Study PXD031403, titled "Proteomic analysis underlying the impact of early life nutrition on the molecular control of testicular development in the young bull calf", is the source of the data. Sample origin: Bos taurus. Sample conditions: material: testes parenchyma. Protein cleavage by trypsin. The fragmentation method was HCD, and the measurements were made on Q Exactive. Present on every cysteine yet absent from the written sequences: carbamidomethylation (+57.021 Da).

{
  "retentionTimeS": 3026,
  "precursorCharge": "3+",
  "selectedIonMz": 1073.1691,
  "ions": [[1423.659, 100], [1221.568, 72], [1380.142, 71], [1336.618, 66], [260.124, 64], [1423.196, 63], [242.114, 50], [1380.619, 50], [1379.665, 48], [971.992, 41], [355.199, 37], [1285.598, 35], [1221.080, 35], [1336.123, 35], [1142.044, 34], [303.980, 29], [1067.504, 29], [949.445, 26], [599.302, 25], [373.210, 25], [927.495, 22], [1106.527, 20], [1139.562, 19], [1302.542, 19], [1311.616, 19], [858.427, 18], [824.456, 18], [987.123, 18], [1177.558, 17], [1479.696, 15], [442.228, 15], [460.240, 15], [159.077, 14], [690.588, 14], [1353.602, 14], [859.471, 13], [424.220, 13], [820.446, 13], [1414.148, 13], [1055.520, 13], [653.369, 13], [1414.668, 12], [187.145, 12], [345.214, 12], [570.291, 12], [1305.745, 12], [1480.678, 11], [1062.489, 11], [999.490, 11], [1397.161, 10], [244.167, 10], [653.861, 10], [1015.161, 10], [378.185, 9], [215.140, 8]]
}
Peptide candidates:
* SATLSSTESAASEVQEEAKGN(deam)GEEPKPEEPK | 95%
Modified residues: deamidation on N21; Chemical formula: C132H213N35O58; Protein match: A-kinase anchoring protein 12 (AKAP12, A0A3Q1MSB2); Species: Bos taurus; Neutral mass: 3216.485 Da
Fragment assignments: {"159.077": "b2", "242.114": "b3-H2O", "244.167": "y2", "260.124": "b3", "345.214": "a4", "355.199": "b4-H2O", "373.210": "b4", "442.228": "b5-H2O", "460.240": "b5", "570.291": "y10²⁺", "599.302": "y5", "824.456": "y7", "1067.504": "p-NH3³⁺", "1106.527": "y20²⁺", "1139.562": "y10", "1142.044": "y21²⁺", "1177.558": "y22²⁺", "1221.080": "y23²⁺", "1285.598": "y24²⁺", "1311.616": "y12", "1336.123": "y25²⁺", "1336.618": "y25²⁺ iso1", "1414.148": "b28-H2O²⁺", "1479.696": "y28²⁺"}